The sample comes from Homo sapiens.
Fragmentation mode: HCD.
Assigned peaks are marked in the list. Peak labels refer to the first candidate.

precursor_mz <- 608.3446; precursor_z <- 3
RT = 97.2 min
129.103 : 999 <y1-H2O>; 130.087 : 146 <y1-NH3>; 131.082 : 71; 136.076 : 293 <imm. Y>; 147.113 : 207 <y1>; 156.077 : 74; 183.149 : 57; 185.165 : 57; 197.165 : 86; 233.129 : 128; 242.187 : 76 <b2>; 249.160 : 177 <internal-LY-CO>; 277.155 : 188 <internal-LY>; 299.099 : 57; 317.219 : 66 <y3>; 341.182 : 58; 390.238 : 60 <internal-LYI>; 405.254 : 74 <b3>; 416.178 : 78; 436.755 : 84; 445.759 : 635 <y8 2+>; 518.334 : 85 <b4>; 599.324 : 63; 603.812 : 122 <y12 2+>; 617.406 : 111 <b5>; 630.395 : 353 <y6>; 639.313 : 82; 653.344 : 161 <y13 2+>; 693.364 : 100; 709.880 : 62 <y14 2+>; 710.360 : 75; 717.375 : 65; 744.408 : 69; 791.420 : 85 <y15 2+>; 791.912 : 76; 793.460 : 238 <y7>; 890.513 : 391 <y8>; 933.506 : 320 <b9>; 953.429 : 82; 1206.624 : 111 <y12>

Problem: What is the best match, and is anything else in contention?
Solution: KLYIVGGSDPYGQKGLK
Estimated confidence: secure
Close rivals: -

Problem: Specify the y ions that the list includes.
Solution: y1, y3, y6, y7, y8, y12, y13, y14 and y15.

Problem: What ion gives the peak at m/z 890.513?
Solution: Peak m/z 890.513 -> y8: the last 8 residues (PYGQKGLK), charge 1+.